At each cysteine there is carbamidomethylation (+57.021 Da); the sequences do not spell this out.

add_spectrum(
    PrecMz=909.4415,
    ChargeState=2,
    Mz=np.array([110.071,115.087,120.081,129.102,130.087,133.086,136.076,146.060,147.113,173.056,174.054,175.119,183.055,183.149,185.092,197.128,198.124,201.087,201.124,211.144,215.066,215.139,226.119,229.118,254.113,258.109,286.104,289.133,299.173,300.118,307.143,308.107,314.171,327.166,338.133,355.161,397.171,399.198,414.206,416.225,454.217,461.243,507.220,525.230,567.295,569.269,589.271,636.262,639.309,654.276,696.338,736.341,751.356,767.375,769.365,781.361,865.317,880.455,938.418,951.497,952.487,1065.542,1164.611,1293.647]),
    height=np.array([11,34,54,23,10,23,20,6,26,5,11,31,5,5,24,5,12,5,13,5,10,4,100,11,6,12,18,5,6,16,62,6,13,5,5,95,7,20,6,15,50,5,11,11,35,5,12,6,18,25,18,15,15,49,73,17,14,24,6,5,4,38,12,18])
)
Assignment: (+27.99)-VGDPQEVNAIAELFCK (85%) / other (15%)
Formula: C79H124N20O27S
Precursor error: +1.0 ppm
Explained intensity: 67%
Bonds covered: 14 of 15
Observed mass: 1816.868 Da
Assignments: 120.081 imm F, 129.102 y1-H2O, 130.087 y1-NH3, 147.113 y1, 173.056 int(GD), 185.092 b2, 198.124 int(PQ-CO), 201.087 int(AE), 201.124 int(EV-CO), 226.119 int(PQ), 229.118 int(EV), 258.109 int(QE), 289.133 y2-H2O, 299.173 int(NAI), 300.118 b3, 307.143 y2, 308.107 int(FC), 314.171 int(IAE), 355.161 int(PQE), 397.171 b4, 454.217 y3, 507.220 b5-H2O, 525.230 b5, 567.295 y4, 636.262 b6-H2O, 639.309 int(PQEVNA), 654.276 b6, 696.338 y5, 767.375 y6, 880.455 y7, 938.418 b9, 951.497 y8, 1065.542 y9, 1164.611 y10, 1293.647 y11

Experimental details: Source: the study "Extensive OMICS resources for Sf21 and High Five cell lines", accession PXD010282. Species in the dataset: Spodoptera frugiperda and Trichoplusia ni. Conditions of this sample: strain: Sf21; material: cells; extract: tryptic peptides, high pH reversed-phase prefractionated; method: MaxQuant Andromeda peak list, HCD FTMS. The peptides result from digestion with trypsin. Note that fragments of known charge are reported as if singly charged.